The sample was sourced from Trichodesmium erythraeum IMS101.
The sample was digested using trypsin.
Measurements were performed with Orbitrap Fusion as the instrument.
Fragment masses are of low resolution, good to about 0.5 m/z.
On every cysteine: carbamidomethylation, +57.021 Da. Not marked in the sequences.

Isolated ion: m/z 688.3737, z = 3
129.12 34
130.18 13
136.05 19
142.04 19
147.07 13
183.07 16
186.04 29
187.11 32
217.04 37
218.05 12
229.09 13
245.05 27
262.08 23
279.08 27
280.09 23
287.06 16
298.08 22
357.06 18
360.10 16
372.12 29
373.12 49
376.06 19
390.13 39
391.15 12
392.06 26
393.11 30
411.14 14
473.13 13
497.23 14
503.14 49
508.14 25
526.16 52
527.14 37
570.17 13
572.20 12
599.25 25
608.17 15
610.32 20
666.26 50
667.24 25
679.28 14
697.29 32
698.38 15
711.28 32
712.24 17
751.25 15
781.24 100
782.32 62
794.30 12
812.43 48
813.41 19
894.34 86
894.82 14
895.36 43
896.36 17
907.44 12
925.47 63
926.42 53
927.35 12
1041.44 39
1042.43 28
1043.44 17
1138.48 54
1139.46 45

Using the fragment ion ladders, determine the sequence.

The precursor has m/z 688.3737 and charge 3+, which gives a neutral mass of 2062.099 Da.

y series, read from the C-terminus, beginning at water plus a proton (19.018):
y1 147.07: +128.05 = K/Q
y2 262.08: +115.01 = D
y3 390.13: +128.05 = K/Q
y4 503.14: +113.01 = L/I
y5 666.26: +163.12 = Y
y6 781.24: +114.98 = D
y7 894.34: +113.10 = L/I
y8 1041.44: +147.10 = F
y9 1138.48: +97.04 = P
Step from the last y ion to MH+: 924.63 = an unread stretch

b ladder as read from the N-terminus, with a proton (1.007) as the base:
b 497.23: +496.22 = an unread stretch
b 610.32: +113.09 = L/I
b 697.29: +86.97 = S
b 925.47: +228.18 = a gap that may be D + L/I, or E + V, or M + P, or N + N (this step gives no order)

Together the steps give {496.22}LS{228.18}PFLDYL(K/Q)D(K/Q), with each open stretch written as its mass. L = Leu or Ile.

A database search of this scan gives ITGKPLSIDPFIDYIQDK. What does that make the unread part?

The gap of 496.22 is ITGKP, calculated 496.301.
The gap of 228.18 is ID, calculated 228.111.
The peptide's calculated mass is 2062.099 Da.

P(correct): 98%
Labelled peaks: 781.24 (y6) | 894.34 (y7) | 925.47 (b9) | 782.32 (y6 iso1) | 1138.48 (y9) | 666.26 (y5) | 373.12 (y3-17) | 503.14 (y4) | 1139.46 (y9 iso1) | 390.13 (y3) | 1041.44 (y8) | 697.29 (b7) | 187.11 (a2) | 372.12 (y3-18 or a4) | 1042.43 (y8 iso1) | 245.05 (y2-17) | 667.24 (y5 iso1) | 262.08 (y2) | 610.32 (b6) | 136.05 (imm(Y)) | 698.38 (b7 iso1) | 497.23 (b5) | 679.28 (b7-18) | 147.07 (y1) | 570.17 (y9(2+)) | 391.15 (y3 iso1) | 907.44 (b9-18)